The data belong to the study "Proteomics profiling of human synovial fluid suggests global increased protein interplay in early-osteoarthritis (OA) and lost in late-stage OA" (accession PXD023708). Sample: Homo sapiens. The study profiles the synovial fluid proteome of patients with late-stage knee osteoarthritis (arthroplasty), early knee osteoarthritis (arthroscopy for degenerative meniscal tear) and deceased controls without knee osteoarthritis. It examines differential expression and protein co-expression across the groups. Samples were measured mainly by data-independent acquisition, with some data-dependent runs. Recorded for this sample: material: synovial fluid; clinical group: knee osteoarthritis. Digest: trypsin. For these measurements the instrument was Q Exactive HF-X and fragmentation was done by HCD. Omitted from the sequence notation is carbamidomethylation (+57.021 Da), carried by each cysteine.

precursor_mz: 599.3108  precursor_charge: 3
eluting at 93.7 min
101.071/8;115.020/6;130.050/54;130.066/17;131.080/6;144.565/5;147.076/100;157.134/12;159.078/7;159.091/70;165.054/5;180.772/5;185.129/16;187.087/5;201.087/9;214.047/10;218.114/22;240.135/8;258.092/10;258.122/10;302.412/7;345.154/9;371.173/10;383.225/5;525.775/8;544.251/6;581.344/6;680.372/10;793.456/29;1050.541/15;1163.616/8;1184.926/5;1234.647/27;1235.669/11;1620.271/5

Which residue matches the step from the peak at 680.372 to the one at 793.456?
The residue matching the gap of 113.084 is leucine or isoleucine (L/I), residue mass 113.084.

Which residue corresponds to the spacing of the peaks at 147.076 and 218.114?
The interval measures 71.038 and matches alanine (A), residue mass 71.037.

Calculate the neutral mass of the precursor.
From (m/z − 1.00728) × 3 we get 1794.911 Da.

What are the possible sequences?
- LAVTTHGLPCLAWASAQ	99%

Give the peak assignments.
101.071 Q immonium | 130.050 y1-NH3 | 131.080 int. AS-CO | 147.076 y1 | 157.134 a2 | 159.078 int. AS | 159.091 W immonium | 185.129 b2 | 201.087 y2-NH3 | 218.114 y2 | 258.092 int. PC | 258.122 int. AW | 345.154 int. WAS | 371.173 int. LPC | 525.775 b10^2 | 544.251 y5-H2O | 680.372 b7 | 793.456 b8 | 1050.541 b10 | 1163.616 b11 | 1234.647 b12

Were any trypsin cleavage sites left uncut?
None present.

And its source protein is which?
Prothrombin (F2, P00734), residues 225 to 241.

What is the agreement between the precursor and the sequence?
Against the calculated m/z of 599.3102, the error is +1.0 ppm.